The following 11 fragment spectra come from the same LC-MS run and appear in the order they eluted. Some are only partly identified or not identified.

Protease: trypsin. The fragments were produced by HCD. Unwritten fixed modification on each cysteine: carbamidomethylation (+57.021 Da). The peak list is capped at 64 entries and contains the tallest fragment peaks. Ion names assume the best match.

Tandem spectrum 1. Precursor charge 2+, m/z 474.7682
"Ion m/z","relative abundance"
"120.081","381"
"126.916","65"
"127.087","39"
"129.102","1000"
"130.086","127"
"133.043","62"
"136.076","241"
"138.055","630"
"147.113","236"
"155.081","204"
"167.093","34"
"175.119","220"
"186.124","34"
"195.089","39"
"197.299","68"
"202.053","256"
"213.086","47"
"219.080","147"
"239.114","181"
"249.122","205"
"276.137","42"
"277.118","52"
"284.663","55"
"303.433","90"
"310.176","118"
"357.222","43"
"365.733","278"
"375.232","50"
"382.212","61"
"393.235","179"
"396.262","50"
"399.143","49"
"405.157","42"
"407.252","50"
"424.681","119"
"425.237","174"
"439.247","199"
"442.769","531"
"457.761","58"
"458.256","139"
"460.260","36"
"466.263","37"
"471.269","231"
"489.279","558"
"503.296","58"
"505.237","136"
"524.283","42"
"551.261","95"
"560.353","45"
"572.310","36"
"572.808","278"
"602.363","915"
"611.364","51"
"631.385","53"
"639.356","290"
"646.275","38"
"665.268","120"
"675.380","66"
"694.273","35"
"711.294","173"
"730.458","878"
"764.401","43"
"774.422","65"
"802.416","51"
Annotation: 147.113 y1 +K, 310.176 y2 +Y, 357.222 b3 +RIS, 471.269 b4 +N, 284.663 b5++ +P, 639.356 b6 +A, 802.416 b7 +Y, 129.102 y1-H2O, 130.086 y1-NH3, 774.422 y7-H2O, 611.364 a6, 136.076 imm(Y)
Sequence: RISNPAYK (confidence 0.75)

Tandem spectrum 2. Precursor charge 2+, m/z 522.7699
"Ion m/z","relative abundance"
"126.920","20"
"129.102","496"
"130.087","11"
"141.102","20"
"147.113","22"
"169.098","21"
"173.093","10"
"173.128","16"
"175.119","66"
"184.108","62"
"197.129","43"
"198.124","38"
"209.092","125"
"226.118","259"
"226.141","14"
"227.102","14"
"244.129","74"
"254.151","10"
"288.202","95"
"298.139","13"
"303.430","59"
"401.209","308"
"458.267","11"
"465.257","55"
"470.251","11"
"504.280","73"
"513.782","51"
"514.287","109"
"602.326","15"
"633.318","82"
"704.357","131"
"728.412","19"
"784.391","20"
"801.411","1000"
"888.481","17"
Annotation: 175.119 y1 +R, 288.202 y2 +I, 504.280 y4 +SE, 633.318 y5 +E, 704.357 y6 +A, 801.411 y7 +P, 401.209 y7++, 465.257 y8++ +K, 244.129 b2 +DK, 784.391 y7-NH3, 226.118 b2-H2O, 227.102 b2-NH3, 141.102 int. PA-CO, 169.098 int. PA, 298.139 int. PAE
Sequence: DKPAESEIR (confidence 0.98)

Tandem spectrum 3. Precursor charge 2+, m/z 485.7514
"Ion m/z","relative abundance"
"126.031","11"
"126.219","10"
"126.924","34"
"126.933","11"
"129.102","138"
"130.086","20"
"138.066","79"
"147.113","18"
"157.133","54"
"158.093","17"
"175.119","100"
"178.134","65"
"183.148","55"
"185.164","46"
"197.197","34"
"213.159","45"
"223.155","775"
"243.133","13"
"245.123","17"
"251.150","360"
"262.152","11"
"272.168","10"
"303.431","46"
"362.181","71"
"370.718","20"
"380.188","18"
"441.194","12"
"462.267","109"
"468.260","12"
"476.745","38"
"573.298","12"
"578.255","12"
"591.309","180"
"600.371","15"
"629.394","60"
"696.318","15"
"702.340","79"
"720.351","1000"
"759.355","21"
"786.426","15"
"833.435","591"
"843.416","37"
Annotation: 175.119 y1 +R, 262.152 y2 +S, 462.267 y4 +SL, 591.309 y5 +E, 720.351 y6 +E, 833.435 y7 +I, 251.150 b2 +HI, 380.188 b3 +E, 158.093 y1-NH3, 245.123 y2-NH3, 573.298 y5-H2O, 702.340 y6-H2O, 362.181 b3-H2O, 578.255 b5-H2O, 223.155 a2, 476.745 parent-H2O++, 243.133 int. IE
Sequence: HIEESLSR (confidence 0.95)

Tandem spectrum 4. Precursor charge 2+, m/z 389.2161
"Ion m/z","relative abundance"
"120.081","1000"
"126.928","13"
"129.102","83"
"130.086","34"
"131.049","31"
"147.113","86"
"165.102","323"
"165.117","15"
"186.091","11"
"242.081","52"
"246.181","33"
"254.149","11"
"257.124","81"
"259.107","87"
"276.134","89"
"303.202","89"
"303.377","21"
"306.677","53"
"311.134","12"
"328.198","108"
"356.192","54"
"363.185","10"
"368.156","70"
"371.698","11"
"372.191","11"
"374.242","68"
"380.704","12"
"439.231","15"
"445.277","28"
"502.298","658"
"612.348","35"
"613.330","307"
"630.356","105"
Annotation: 147.113 y1 +K, 246.181 y2 +V, 303.202 y3 +G, 374.242 y4 +A, 445.277 y5 +A, 502.298 y6 +G, 630.356 y7 +Q, 276.134 b2 +FQ, 129.102 y1-H2O, 130.086 y1-NH3, 613.330 y7-NH3, 259.107 b2-NH3, 380.704 parent-NH3++, 257.124 int. QGA, 120.081 imm(F)
Sequence: FQGAAGVK (confidence 0.99)

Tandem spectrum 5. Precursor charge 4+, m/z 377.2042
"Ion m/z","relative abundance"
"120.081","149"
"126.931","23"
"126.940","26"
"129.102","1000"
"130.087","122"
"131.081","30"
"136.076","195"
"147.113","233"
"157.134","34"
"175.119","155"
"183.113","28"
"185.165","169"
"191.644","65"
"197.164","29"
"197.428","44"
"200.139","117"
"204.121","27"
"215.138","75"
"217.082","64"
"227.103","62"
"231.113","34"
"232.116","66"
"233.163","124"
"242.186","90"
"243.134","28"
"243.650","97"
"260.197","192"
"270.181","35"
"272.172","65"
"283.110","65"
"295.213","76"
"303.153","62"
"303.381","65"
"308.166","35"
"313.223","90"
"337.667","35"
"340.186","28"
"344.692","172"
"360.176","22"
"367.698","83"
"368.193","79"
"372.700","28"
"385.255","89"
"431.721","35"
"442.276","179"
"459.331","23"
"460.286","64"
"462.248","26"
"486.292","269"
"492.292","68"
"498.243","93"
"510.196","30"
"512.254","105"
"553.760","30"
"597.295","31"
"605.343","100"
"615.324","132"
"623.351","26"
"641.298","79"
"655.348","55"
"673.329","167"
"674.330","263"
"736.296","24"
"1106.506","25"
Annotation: 147.113 y1 +K, 260.197 y2 +L, 486.292 y4 +PE, 243.650 y4++, 623.351 y5 +H, 498.243 y8++ +DEQ, 597.295 y10++ +PT, 200.139 b2 +AK, 313.223 b3 +L, 129.102 y1-H2O, 130.087 y1-NH3, 242.186 y2-H2O, 605.343 y5-H2O, 367.698 y6-NH3++, 431.721 y7-H2O++, 183.113 b2-NH3, 295.213 b3-H2O, 372.700 parent-H2O++++, 340.186 int. PEL, 510.196 int. DEQH
Sequence: AKLPTDEQHPELK (confidence 0.98)

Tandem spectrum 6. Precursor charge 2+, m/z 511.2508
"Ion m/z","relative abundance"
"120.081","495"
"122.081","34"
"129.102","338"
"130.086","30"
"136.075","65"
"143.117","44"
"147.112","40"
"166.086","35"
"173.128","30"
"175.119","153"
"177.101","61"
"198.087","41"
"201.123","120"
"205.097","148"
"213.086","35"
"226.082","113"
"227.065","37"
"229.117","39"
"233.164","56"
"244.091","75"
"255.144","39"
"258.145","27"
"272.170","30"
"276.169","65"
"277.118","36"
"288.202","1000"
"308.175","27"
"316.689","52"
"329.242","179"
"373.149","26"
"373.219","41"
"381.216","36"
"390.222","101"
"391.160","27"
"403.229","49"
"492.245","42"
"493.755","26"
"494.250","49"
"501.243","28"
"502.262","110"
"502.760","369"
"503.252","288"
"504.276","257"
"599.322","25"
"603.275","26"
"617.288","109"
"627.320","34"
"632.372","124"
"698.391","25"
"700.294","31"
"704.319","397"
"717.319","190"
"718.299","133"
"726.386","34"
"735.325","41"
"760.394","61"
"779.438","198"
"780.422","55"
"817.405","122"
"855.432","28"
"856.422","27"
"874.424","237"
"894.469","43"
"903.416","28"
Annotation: 175.119 y1 +R, 272.170 y2 +P, 373.219 y3 +T, 502.262 y4 +E, 617.288 y5 +D, 704.319 y6 +S, 817.405 y7 +L, 874.424 y8 +G, 205.097 b2 +FG, 255.144 y2-NH3, 856.422 y8-H2O, 177.101 a2, 258.145 int. GLS, 120.081 imm(F)
Sequence: FGLSDETPR (confidence 0.99)

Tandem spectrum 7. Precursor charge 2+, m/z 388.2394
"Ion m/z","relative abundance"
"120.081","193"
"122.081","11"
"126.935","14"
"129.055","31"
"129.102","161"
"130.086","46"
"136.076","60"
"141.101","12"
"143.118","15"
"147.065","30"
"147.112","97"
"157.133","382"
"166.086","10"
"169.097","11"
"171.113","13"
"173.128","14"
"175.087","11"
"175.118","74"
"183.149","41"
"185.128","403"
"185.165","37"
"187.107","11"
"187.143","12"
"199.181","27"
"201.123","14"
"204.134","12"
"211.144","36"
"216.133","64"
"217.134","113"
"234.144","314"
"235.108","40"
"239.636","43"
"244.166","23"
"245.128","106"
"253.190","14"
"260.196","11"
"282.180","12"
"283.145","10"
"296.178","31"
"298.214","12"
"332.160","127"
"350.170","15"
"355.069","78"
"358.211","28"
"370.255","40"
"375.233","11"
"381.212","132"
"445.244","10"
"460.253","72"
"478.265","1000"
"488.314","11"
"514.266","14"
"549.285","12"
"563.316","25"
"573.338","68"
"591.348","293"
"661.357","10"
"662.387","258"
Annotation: 147.112 y1 +K, 234.144 y2 +S, 381.212 y3 +F, 478.265 y4 +P, 239.636 y4++, 591.348 y5 +I, 296.178 y5++, 662.387 y6 +A, 185.128 b2 +LA, 298.214 b3 +I, 129.102 y1-H2O, 130.086 y1-NH3, 216.133 y2-H2O, 460.253 y4-H2O, 573.338 y5-H2O, 157.133 a2, 183.149 int. IP-CO, 211.144 int. IP, 217.134 int. PF-CO, 235.108 int. FS, 245.128 int. PF, 282.180 int. AIP, 332.160 int. PFS, 358.211 int. IPF, 445.244 int. IPFS, 120.081 imm(F)
Sequence: LAIPFSK (confidence 0.90)

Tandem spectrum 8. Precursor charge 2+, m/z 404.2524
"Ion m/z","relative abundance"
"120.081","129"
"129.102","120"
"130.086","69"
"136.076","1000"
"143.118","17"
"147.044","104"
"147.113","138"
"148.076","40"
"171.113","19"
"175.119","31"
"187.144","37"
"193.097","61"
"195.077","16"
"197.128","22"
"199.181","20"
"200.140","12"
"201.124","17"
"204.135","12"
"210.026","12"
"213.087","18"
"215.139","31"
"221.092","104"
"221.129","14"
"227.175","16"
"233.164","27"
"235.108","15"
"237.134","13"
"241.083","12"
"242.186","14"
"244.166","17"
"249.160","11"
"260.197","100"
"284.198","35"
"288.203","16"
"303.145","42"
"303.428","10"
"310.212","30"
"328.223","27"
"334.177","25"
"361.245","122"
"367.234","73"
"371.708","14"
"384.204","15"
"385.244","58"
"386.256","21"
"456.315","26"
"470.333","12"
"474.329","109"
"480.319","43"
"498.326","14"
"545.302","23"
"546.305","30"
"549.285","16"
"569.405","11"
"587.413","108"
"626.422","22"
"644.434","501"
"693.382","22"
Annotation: 147.113 y1 +K, 260.197 y2 +L, 361.245 y3 +T, 474.329 y4 +L, 587.413 y5 +L, 644.434 y6 +G, 221.092 b2 +YG, 334.177 b3 +L, 129.102 y1-H2O, 130.086 y1-NH3, 242.186 y2-H2O, 456.315 y4-H2O, 569.405 y5-H2O, 626.422 y6-H2O, 193.097 a2, 143.118 int. GL-CO, 171.113 int. GL, 187.144 int. LT-CO, 197.128 int. LT-H2O, 199.181 int. LL-CO, 215.139 int. LT, 227.175 int. LL, 284.198 int. GLL, 310.212 int. LLT-H2O, 328.223 int. LLT, 385.244 int. GLLT, 136.076 imm(Y)
Sequence: YGLLTLK (confidence 0.95)

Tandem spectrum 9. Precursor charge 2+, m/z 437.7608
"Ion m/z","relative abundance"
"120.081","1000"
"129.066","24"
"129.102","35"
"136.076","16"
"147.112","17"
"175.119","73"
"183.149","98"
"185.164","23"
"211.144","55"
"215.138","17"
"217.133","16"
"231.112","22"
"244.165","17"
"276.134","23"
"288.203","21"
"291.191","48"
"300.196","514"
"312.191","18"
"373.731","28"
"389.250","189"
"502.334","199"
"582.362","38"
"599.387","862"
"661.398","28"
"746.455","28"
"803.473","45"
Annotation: 175.119 y1 +R, 288.203 y2 +L, 389.250 y3 +T, 502.334 y4 +L, 599.387 y5 +P, 300.196 y5++, 746.455 y6 +F, 373.731 y6++, 803.473 y7 +G, 129.066 b2 +AG, 276.134 b3 +F, 582.362 y5-NH3, 291.191 y5-H2O++, 183.149 int. PL-CO, 211.144 int. PL, 215.138 int. LT, 312.191 int. PLT, 120.081 imm(F)
Sequence: AGFPLTLR (confidence 0.98)

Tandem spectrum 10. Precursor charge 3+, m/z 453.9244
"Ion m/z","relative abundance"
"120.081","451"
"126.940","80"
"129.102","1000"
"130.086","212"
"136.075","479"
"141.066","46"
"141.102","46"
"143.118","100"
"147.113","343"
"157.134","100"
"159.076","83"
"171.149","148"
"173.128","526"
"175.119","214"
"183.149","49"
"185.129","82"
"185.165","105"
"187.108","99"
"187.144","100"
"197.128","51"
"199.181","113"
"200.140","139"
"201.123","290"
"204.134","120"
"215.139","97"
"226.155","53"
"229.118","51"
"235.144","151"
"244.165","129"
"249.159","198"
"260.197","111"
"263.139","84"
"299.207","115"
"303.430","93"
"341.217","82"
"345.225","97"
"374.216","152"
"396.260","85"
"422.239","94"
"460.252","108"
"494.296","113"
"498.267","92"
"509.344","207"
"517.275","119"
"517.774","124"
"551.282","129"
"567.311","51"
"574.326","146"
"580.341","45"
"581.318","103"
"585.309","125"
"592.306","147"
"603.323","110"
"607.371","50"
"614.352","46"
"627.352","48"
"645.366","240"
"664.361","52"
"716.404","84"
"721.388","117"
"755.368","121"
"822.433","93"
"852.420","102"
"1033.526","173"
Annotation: 147.113 y1 +K, 204.134 y2 +G, 422.239 y4 +AF, 551.282 y5 +E, 664.361 y6 +L, 1033.526 y11, 517.275 y11++, 581.318 y12++ +K, 129.102 y1-H2O, 130.086 y1-NH3, 187.108 y2-NH3, 171.149 a2, 120.081 imm(F), 517.774 y11++ 13C
Sequence: VVKPGSGALEAFGK (confidence 0.95)
Probably mixed in: KAVPLPYGPQYK [z=3] - 200.140 b2, 299.207 b3, 396.260 b4, 509.344 b5, 592.306 y5, 755.368 y6, 852.420 y7

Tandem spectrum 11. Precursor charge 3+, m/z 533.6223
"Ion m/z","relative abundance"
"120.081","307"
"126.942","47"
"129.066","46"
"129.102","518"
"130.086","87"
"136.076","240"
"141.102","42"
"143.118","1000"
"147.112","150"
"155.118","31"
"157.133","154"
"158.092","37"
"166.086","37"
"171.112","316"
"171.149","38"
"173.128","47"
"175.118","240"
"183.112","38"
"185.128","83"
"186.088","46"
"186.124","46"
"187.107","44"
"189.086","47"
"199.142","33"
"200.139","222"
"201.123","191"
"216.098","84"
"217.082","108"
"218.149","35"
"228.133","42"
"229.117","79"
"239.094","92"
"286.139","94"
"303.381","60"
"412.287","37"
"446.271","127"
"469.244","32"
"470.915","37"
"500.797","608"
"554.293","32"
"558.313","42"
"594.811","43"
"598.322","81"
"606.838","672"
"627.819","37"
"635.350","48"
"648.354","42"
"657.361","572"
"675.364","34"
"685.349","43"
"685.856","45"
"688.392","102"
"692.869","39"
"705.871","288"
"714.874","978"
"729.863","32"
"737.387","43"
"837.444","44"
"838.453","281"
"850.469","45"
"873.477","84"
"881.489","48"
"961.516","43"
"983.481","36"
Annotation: 175.118 y1 +R, 446.271 y4 +TVA, 500.797 y9++, 558.313 y10++ +D, 606.838 y11++ +P, 657.361 y12++ +T, 714.874 y13++ +D, 171.112 b2 +GI, 286.139 b3 +D, 627.819 b12++, 158.092 y1-NH3, 598.322 y11-NH3++, 648.354 y12-H2O++, 705.871 y13-H2O++, 143.118 a2, 173.128 int. TV-CO, 183.112 int. TV-H2O, 189.086 int. DT-CO, 201.123 int. TV, 217.082 int. DT, 229.117 int. ID
Sequence: GIDTPDGLRLDTVAR (confidence 0.99)